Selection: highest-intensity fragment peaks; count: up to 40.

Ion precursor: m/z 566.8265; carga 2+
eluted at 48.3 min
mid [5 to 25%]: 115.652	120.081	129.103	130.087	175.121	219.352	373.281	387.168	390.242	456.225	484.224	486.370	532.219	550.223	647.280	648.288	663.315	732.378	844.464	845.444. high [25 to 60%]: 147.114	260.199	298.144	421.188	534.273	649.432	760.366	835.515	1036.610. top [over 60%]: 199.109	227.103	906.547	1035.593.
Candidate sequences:
1) PEAWYLLLK	99%
Mods: none
Formula: C57H85N11O13
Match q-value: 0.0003
Precursor neutral mass: 1131.638 Da
Cleavage: one end was not made by the enzyme
Order taken from the database: none
Labelled peaks: 129.103: y1-18 | 130.087: y1-17 | 147.114: y1 | 199.109: a2 | 227.103: b2 | 260.199: y2 | 298.144: b3 | 373.281: y3 | 387.168: int(EAW) | 390.242: int(YLL) | 421.188: int(AWY) | 456.225: a4 | 484.224: b4 | 486.370: y4 | 534.273: int(AWYL) | 647.280: b5 | 649.432: y5 | 732.378: a6 | 760.366: b6 | 835.515: y6 | 906.547: y7 | 1035.593: y8

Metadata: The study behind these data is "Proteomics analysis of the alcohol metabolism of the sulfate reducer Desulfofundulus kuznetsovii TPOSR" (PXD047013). The sample was sourced from Desulfofundulus sp. TPOSR. Conditions of this sample: strain: TPOSR (DSM 110707); genome: GCF_011393055.1; material: cells; treatment: lactate (20 mM) as electron donor; time: mid-exponential phase. Protease for the digest: trypsin. MS2 spectra: HCD, acquired on Orbitrap Exploris 480.